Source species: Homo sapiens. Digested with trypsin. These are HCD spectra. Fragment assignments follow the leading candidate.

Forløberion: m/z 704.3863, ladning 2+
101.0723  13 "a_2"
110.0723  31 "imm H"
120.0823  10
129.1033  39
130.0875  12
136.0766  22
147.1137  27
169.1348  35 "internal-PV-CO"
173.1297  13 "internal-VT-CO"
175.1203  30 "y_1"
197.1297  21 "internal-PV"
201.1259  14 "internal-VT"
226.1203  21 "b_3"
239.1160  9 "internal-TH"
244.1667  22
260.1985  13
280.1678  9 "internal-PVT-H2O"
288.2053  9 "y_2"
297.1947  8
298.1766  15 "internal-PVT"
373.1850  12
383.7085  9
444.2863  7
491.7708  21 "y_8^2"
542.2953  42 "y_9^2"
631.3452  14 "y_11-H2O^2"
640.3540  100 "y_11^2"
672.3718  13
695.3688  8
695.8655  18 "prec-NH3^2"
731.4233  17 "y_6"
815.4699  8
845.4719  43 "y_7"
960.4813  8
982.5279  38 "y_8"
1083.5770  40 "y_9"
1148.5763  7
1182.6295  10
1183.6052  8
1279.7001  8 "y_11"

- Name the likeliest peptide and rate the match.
  GAPVTHNGC[Carbamidomethyl]LLLR
Assignment confidence: very strong, 99%

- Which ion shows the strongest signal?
  The peak at m/z 640.3540 is y_11^2: the last 11 residues (PVTHNGCLLLR), charge 2+.

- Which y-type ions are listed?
  y1, y2, y6, y7, y8, y9 and y11.

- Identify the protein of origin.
  Ras-interacting protein 1 (RASIP1, Q5U651), residues 455 to 467.